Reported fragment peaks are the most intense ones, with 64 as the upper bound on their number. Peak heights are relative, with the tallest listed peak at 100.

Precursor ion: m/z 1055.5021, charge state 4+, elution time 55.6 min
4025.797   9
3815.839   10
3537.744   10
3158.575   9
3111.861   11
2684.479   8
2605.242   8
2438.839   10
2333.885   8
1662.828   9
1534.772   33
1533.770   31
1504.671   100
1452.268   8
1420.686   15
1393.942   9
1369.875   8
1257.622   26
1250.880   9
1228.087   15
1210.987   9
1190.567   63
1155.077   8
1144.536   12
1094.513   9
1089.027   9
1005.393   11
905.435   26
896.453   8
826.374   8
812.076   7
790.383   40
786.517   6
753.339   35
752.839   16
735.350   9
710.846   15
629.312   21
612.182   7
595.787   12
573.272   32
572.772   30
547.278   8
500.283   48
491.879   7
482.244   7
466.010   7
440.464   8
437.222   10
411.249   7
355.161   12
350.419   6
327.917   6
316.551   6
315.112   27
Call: RPSYTNAPQEIYIQQGSGIFGM(+15.99)IFPGC(+57.02)PSTFEEPQQK
Match probability: 0.90
Could also be: none close
Monoisotopic mass: 4217.9827 Da | Precursor mass error: -0.8 ppm | Share of listed intensity explained: 65% | Bond coverage: 11 of 36 | Taxon: Glycine max | Order not shown by the fragments: R1-A7, P8-E10, Q14-M22, P25-C27, P28-T30, F31-E33, P34-K37
Annotated peaks: 315.112 is int(PGC(+57.02)), 355.161 is int(PQE), 500.283 is y4, 572.772 is b10 2+, 573.272 is b10 2+ isotope, 595.787 is y10 2+, 629.312 is b11 2+, 710.846 is b12 2+, 752.839 is y13 2+, 790.383 is b7, 826.374 is y14 2+, 905.435 is y7, 1144.536 is b10, 1190.567 is y10, 1228.087 is b22 2+, 1257.622 is b11, 1420.686 is b12, 1504.671 is y13, 1533.770 is b13, 1534.772 is b13 isotope

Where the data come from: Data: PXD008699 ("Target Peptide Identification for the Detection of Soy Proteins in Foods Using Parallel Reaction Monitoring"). This sample is of Glycine max origin. Sample conditions: material: seed (soy ingredient); extract: Tris-HCl urea DTT PVPP buffer, tryptic digest. Proteins were digested with trypsin. MS instrument: Q Exactive | fragmentation: HCD.